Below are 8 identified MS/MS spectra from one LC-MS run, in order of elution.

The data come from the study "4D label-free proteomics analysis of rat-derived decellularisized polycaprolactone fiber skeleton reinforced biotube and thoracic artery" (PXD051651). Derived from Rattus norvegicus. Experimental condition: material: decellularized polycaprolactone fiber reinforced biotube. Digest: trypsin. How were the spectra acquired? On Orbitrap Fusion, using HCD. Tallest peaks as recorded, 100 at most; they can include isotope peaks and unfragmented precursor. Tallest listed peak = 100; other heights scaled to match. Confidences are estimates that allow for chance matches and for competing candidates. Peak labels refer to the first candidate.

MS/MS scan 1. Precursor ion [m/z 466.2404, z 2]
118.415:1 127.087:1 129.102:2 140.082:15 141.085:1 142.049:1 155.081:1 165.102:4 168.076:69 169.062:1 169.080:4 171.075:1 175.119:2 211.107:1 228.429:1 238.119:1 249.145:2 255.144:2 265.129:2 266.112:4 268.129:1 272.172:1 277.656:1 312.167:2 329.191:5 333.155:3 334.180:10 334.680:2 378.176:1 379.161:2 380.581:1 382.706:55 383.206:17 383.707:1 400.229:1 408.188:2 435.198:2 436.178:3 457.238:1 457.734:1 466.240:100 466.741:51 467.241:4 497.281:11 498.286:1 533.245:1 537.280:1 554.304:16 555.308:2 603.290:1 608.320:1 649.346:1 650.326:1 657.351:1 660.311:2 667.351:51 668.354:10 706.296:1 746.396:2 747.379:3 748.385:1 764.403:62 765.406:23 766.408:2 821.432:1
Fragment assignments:
175.119 y1 +R
272.172 y2 +P
400.229 y3 +Q
497.281 y4 +P
249.145 y4^2+
435.198 b4
660.311 b6 +PQ
255.144 y2-NH3
457.238 prec-H2O^2+
466.240 prec^2+
466.741 prec^2+ iso1
467.241 prec^2+ iso2
498.286 y4 iso1
Putative IDs:
1. HPEAPQPR [90%]
Monoisotopic mass: 930.4672 Da | Taxon: Rattus norvegicus

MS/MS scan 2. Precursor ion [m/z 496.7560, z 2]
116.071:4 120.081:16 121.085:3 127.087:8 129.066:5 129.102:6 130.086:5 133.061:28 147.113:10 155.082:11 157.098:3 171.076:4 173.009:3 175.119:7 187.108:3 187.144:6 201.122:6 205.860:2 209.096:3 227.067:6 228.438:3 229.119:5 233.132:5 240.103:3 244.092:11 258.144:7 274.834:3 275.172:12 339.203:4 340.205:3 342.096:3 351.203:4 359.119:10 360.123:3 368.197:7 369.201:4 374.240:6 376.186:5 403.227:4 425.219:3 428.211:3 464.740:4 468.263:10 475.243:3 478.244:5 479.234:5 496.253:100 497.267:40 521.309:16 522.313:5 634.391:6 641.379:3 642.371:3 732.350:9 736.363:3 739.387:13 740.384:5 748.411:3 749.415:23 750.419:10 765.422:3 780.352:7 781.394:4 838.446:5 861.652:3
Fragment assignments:
147.113 y1 +K
275.172 y2 +Q
374.240 y3 +V
521.309 y4 +F
634.391 y5 +I
749.415 y6 +D
244.092 b2 +DQ
359.119 b3 +D
129.102 y1-H2O
130.086 y1-NH3
258.144 y2-NH3
227.067 b2-NH3
342.096 b3-NH3
376.186 internal DIF
120.081 Imm-F
121.085 Imm-F iso1
360.123 b3 iso1
522.313 y4 iso1
750.419 y6 iso1
Putative IDs:
1. DQDIFVQK [99%]
Monoisotopic mass: 991.4975 Da | Taxon: Rattus norvegicus

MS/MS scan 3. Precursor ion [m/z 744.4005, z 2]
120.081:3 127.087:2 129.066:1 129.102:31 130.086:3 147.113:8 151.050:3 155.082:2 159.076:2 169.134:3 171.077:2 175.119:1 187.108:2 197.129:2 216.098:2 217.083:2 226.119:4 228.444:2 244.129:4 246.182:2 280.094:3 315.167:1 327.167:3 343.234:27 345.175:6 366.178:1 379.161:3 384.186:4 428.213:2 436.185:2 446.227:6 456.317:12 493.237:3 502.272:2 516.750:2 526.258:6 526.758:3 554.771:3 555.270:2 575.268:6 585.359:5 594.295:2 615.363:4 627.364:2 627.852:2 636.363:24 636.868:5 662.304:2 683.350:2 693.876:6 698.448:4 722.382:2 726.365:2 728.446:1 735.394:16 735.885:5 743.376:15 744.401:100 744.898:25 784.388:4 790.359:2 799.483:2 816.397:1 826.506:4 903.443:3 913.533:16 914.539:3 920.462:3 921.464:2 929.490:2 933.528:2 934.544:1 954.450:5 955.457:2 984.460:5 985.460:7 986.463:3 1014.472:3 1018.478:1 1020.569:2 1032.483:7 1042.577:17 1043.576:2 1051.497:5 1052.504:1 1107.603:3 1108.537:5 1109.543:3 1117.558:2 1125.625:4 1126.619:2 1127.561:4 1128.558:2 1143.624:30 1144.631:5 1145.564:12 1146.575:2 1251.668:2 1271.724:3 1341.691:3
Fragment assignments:
147.113 y1 +K
246.182 y2 +V
343.234 y3 +P
456.317 y4 +L
585.359 y5 +E
698.448 y6 +L
826.506 y7 +Q
913.533 y8 +S
1042.577 y9 +E
1143.624 y10 +T
1271.724 y11 +K
636.363 y11^2+
693.876 y12^2+ +D
217.083 b2 +TD
345.175 b3 +K
446.227 b4 +T
575.268 b5 +E
662.304 b6 +S
790.359 b7 +Q
903.443 b8 +L
1032.483 b9 +E
516.750 b9^2+
1145.564 b10 +L
1341.691 b12 +PV
129.102 y1-H2O
130.086 y1-NH3
1125.625 y10-H2O
627.364 y11-H2O^2+
627.852 y11-NH3^2+
327.167 b3-H2O
428.213 b4-H2O
1014.472 b9-H2O
1127.561 b10-H2O
735.394 prec-H2O^2+
735.885 prec-NH3^2+
744.401 prec^2+
169.134 internal PV-CO
197.129 internal PV
216.098 internal SQ
244.129 internal DK
636.868 y11^2+ iso1
744.898 prec^2+ iso1
914.539 y8 iso1
1043.576 y9 iso1
1126.619 y10-H2O iso1
1128.558 b10-H2O iso1
1144.631 y10 iso1
1146.575 b10 iso1
Putative IDs:
1. TDKTESQLELPVK [99%]
Monoisotopic mass: 1486.7879 Da

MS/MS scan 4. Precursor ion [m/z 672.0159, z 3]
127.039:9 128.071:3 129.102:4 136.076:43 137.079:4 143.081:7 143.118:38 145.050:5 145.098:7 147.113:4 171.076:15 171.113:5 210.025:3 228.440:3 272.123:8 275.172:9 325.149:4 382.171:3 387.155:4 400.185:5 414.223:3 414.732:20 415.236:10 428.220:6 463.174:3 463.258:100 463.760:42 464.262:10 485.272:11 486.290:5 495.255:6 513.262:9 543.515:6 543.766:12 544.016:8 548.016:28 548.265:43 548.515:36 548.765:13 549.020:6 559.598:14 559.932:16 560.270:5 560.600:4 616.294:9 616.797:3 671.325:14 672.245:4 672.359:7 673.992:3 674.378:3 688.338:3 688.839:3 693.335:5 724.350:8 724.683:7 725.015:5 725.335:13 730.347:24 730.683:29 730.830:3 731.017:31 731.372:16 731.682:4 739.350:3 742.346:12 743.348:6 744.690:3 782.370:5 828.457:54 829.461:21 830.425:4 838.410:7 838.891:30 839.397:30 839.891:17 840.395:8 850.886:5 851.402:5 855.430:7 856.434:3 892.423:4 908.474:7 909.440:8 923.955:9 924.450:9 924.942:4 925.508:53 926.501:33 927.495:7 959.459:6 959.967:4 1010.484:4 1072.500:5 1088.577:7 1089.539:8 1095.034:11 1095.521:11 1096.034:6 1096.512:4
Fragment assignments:
674.378 y6
828.457 y8 +PG
414.732 y8^2+
925.508 y9 +P
463.258 y9^2+
1088.577 y10 +Y
742.346 b8
855.430 b9 +I
1089.539 b11 +AY
838.410 b9-NH3
909.440 b10-NH3
1072.500 b11-NH3
136.076 Imm-Y
137.079 Imm-Y iso1
415.236 y8^2+ iso1
463.760 y9^2+ iso1
464.262 y9^2+ iso2
743.348 b8 iso1
829.461 y8 iso1
856.434 b9 iso1
Putative IDs:
1. VTGNQGANIAYPPGSTPTIR [90%]
Monoisotopic mass: 2013.0280 Da | Taxon: Rattus norvegicus

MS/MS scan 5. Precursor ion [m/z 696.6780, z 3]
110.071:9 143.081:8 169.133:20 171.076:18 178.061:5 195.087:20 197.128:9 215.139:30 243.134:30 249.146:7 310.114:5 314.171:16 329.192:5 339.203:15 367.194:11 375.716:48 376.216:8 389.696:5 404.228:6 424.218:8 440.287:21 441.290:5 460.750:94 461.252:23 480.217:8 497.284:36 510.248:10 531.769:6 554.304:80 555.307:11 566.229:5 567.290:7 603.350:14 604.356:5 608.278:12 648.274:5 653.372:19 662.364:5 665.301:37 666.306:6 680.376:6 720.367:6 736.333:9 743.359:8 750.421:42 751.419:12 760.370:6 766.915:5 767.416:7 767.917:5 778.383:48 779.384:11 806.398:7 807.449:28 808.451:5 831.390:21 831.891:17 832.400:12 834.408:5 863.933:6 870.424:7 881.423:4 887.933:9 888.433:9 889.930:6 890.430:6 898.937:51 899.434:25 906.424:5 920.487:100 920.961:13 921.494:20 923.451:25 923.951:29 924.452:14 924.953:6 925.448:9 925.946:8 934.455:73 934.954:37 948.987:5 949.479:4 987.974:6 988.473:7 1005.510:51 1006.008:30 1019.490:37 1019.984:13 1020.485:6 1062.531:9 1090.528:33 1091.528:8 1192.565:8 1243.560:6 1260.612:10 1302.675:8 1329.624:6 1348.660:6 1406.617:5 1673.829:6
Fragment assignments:
440.287 y4
603.350 y5 +Y
1192.565 y10
1329.624 y11 +H
831.390 y14^2+ +GFQ
887.933 y15^2+ +L
923.451 y16^2+ +A
987.974 y17^2+ +E
243.134 b2 +LE
314.171 b3 +A
215.139 a2
110.071 Imm-H
441.290 y4 iso1
604.356 y5 iso1
831.891 y14^2+ iso1
832.400 y14^2+ iso2
888.433 y15^2+ iso1
923.951 y16^2+ iso1
924.452 y16^2+ iso2
924.953 y16^2+ iso3
988.473 y17^2+ iso1
Putative IDs:
1. LEALGFQHSC[Carbamidomethyl]INDYPPVK [90%]
Monoisotopic mass: 2087.0146 Da | Taxon: Rattus norvegicus

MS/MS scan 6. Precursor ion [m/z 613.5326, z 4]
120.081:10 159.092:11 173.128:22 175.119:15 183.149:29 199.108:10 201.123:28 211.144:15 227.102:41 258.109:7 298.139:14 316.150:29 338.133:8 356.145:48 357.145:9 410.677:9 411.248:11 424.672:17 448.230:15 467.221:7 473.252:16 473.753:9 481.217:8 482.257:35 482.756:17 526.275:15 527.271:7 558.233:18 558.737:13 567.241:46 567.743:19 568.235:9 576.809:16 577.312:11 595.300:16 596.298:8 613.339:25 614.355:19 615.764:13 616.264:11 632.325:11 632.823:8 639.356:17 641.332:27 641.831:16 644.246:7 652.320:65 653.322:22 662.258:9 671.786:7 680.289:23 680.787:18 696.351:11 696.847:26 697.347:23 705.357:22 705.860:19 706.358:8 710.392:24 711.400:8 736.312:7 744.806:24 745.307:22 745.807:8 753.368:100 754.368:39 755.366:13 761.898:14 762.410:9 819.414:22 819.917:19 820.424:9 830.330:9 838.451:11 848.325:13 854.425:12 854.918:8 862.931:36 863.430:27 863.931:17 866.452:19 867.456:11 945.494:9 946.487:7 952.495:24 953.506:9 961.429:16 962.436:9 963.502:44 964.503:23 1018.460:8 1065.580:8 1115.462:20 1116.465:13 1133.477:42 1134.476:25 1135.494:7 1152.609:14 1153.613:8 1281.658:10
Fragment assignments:
175.119 y1 +R
448.230 y3 +SW
595.300 y4 +F
652.320 y5 +G
753.368 y6 +T
866.452 y7 +L
963.502 y8 +P
482.257 y8^2+
662.258 b6
424.672 b7^2+ +W
961.429 b8 +L
481.217 b8^2+
1018.460 b9 +G
1133.477 b10 +D
567.241 b10^2+
615.764 b11^2+ +P
680.289 b12^2+ +E
744.806 b13^2+ +E
945.494 y8-H2O
473.252 y8-H2O^2+
644.246 b6-H2O
830.330 b7-H2O
1115.462 b10-H2O
558.233 b10-H2O^2+
183.149 internal PL-CO
199.108 internal PE-CO
211.144 internal PL
227.102 internal PE
338.133 internal PEE-H2O
356.145 internal PEE
120.081 Imm-F
159.092 Imm-W
357.145 internal PEE iso1
473.753 y8-H2O^2+ iso1
482.756 y8^2+ iso1
558.737 b10-H2O^2+ iso1
567.743 b10^2+ iso1
616.264 b11^2+ iso1
653.322 y5 iso1
680.787 b12^2+ iso1
745.307 b13^2+ iso1
745.807 b13^2+ iso2
754.368 y6 iso1
755.366 y6 iso2
867.456 y7 iso1
962.436 b8 iso1
964.503 y8 iso1
1116.465 b10-H2O iso1
1134.476 b10 iso1
Putative IDs:
1. EHGHSNWLGDPEEPLTGFSWR [99%]
Monoisotopic mass: 2450.1040 Da
Probable second peptide in the scan: LSDLQESINQALDHVR [z=3] - b2 201.123, b3 316.150, y3 411.248, y4 526.275, y5 639.356, y6 710.392, y7 838.451, y8 952.495, y9 1065.580, y10 1152.609, y11 1281.658

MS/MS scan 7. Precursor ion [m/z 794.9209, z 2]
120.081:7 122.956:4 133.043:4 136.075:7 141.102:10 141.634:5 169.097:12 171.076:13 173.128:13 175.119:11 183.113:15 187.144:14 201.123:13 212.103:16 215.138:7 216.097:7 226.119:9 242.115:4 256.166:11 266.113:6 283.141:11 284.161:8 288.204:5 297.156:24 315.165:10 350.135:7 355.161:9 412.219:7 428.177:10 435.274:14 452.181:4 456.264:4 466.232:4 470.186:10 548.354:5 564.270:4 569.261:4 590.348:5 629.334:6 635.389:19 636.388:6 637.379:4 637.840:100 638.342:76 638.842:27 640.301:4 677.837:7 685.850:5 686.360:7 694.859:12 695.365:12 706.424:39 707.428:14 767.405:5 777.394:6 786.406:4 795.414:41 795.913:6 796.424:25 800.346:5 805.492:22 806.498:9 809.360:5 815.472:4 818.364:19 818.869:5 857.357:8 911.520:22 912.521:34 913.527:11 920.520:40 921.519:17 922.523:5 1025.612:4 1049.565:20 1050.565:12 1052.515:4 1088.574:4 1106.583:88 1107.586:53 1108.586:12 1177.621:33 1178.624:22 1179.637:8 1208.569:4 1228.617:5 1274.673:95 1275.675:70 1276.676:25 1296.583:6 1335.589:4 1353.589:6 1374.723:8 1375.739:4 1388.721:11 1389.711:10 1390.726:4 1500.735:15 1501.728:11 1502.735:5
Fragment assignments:
175.119 y1 +R
288.204 y2 +L
435.274 y3 +F
548.354 y4 +I
635.389 y5 +S
706.424 y6 +A
805.492 y7 +V
920.520 y8 +D
1049.565 y9 +E
1106.583 y10 +G
1177.621 y11 +A
1274.673 y12 +P
637.840 y12^2+
1388.721 y13 +N
694.859 y13^2+
201.123 b2 +VT
315.165 b3 +N
412.219 b4 +P
1088.574 y10-H2O
685.850 y13-H2O^2+
183.113 b2-H2O
297.156 b3-H2O
466.232 b5-NH3
173.128 a2
786.406 prec-NH3^2+
141.102 internal PA-CO
169.097 internal PA
212.103 internal NP
216.097 internal TN
226.119 internal PAG
283.141 internal NPA
355.161 internal PAGE
470.186 internal PAGED
120.081 Imm-F
636.388 y5 iso1
638.342 y12^2+ iso1
638.842 y12^2+ iso2
695.365 y13^2+ iso1
707.428 y6 iso1
806.498 y7 iso1
921.519 y8 iso1
922.523 y8 iso2
1050.565 y9 iso1
1107.586 y10 iso1
1108.586 y10 iso2
1178.624 y11 iso1
1179.637 y11 iso2
1275.675 y12 iso1
1276.676 y12 iso2
Putative IDs:
1. VTNPAGEDVASIFLR [99%]
Monoisotopic mass: 1587.8257 Da | Taxon: Rattus norvegicus

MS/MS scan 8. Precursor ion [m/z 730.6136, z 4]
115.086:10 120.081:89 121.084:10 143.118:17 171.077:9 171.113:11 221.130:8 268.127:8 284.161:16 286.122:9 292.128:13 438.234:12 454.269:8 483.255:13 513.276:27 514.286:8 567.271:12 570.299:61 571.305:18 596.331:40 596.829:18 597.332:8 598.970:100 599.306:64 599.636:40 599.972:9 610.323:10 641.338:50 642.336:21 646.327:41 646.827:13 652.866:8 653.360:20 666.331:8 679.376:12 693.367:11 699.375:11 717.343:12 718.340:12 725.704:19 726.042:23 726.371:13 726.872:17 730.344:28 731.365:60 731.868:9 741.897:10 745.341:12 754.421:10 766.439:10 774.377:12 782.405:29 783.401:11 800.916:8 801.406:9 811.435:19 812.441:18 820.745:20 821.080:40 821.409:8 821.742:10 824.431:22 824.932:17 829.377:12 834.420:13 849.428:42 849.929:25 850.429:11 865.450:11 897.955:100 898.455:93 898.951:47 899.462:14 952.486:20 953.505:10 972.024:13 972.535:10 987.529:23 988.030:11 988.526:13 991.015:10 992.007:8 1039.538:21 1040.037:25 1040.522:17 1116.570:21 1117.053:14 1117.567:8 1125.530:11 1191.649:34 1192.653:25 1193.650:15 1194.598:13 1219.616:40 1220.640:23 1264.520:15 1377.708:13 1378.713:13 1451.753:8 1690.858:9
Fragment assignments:
800.916 y13^2+
849.428 y14^2+ +P
897.955 y15^2+ +P
598.970 y15^3+
991.015 y17^2+ +SV
1039.538 y18^2+ +P
693.367 y18^3+
725.704 y19^3+ +P
1116.570 y20^2+ +G
820.745 y22^3+ +PM
292.128 b3 +SGF
745.341 b8
1125.530 b12
610.323 y5-NH3
717.343 a8
284.161 internal PSV
286.122 internal PMG
120.081 Imm-F
121.084 Imm-F iso1
599.306 y15^3+ iso1
599.636 y15^3+ iso2
599.972 y15^3+ iso3
726.042 y19^3+ iso1
726.371 y19^3+ iso2
821.080 y22^3+ iso1
821.409 y22^3+ iso2
821.742 y22^3+ iso3
849.929 y14^2+ iso1
850.429 y14^2+ iso2
898.455 y15^2+ iso1
898.951 y15^2+ iso2
1040.037 y18^2+ iso1
Putative IDs:
1. SGFPAPMGPPSVPPSFRPEDELEHLTK [99%]
Monoisotopic mass: 2918.4273 Da | Taxon: Rattus norvegicus